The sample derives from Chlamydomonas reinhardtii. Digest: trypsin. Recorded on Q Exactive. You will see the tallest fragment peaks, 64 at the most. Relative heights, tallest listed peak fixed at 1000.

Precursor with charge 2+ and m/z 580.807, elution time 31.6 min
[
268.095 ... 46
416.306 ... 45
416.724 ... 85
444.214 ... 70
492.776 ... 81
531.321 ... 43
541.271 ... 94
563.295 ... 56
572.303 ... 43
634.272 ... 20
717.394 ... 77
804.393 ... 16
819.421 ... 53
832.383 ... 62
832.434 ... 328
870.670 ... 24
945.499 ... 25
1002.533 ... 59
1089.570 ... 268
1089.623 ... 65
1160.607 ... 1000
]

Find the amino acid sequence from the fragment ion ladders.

The precursor sits at m/z 580.807 with charge 2+, so the neutral mass is 1159.599 Da.

y ions read from the C-terminal end; the starting point is water plus a proton (19.018):
y? 416.306: +397.288 = an open gap
y? 531.321: +115.015 = D
y? 717.394: +186.073 = W
y? 832.434: +115.040 = D
y? 945.499: +113.065 = L/I
y? 1002.533: +57.034 = G
y? 1089.570: +87.037 = S
Step from the final y ion to the whole peptide (MH+): 71.04 = A

Partial sequence: ASGLDWD[gap 397.288]. Mass does not tell L from I, so L stands for either.

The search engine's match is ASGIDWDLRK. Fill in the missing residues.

397.288 = LRK (calculated 397.280)
The peptide's calculated mass is 1159.599 Da.

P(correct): 0.99
Matched peaks:
- y3, 416.306
- y4, 531.321
- y5, 717.394
- y6, 832.434
- y6(2+), 416.724
- y7, 945.499
- y8, 1002.533
- y9, 1089.570
- b5, 444.214
- y8-H2O(2+), 492.776
- parent-NH3(2+), 572.303
- parent, 1160.607